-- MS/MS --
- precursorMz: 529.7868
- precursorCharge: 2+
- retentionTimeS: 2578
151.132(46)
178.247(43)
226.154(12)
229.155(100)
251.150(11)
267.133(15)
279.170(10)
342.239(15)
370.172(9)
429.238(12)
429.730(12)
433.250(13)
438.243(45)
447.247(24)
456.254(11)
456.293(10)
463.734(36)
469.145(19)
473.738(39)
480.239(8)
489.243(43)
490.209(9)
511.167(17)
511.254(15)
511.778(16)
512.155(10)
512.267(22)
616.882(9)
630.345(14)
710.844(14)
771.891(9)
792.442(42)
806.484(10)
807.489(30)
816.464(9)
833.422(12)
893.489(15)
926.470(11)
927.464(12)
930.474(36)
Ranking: {"KPKFSGFTF": "high, 98%"}
Molecular formula: C53H75N11O12
Calculated monoisotopic mass: 1057.5597 Da
Intensity explained: 24%
Backbone bonds with an ion: 4 of 8
From protein: RecQ-like DNA helicase BLM (BLM, P54132)
Species: Homo sapiens
Explained peaks:
267.133: y2
833.422: y7
930.474: y8
226.154: b2
792.442: b7
893.489: b8
447.247: b8++
438.243: b8-H2O++

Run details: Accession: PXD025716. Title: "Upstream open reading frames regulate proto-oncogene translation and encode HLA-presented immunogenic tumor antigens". This one is from Homo sapiens. Conditions of this sample: material: CD34-enriched hematopoietic progenitor cells from mobilized blood; clinical group: benign (no hematological malignancy); extract: HLA class I peptides (W6/32 immunoaffinity); method: nano-LC-MS/MS, Orbitrap Fusion Lumos, CID, positive. Take into account that no protease digestion was applied to these peptides. Fragmentation was carried out by CID.